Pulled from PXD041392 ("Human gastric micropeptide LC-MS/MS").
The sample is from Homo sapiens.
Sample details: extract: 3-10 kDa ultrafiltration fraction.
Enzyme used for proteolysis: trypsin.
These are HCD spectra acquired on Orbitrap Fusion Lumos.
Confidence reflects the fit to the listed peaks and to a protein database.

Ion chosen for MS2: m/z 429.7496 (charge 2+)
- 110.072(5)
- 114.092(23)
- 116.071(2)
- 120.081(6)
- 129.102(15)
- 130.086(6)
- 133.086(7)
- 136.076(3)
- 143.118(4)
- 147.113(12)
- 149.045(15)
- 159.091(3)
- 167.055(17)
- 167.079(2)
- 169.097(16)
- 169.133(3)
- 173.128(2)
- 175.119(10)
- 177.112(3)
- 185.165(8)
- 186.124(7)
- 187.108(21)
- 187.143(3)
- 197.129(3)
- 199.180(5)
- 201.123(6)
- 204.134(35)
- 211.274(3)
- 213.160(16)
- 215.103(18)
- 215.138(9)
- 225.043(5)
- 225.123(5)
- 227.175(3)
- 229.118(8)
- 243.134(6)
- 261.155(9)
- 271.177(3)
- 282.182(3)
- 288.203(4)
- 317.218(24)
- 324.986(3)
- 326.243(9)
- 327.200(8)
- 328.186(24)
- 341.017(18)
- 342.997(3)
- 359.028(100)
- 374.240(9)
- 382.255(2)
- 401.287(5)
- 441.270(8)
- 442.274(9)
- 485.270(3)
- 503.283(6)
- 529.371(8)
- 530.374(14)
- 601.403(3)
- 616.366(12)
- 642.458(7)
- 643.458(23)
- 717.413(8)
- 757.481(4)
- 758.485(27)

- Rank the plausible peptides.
  (+42.01)-VTLELGGK, 90%

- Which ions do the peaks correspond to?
  204.13 -> y2 | 114.09 -> a1 | 187.11 -> y2-NH3 | 129.10 -> y1-H2O | 147.11 -> y1 | 616.37 -> y6 | 374.24 -> y4 | 261.16 -> y3 | 215.14 -> a2 | 717.41 -> y7 | 186.12 -> y2-H2O | 243.13 -> b2 | 130.09 -> y1-NH3 | 503.28 -> y5 | 225.12 -> b2-H2O

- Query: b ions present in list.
  b2.

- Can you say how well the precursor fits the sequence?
  Using the theoretical m/z of 429.7502, one obtains an error of -1.4 ppm.

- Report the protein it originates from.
  Aldehyde dehydrogenase 1A1 (ALDH1A1, P00352), residues 266 to 273; number of other genes with the same peptide: 9.

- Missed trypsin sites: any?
  Zero.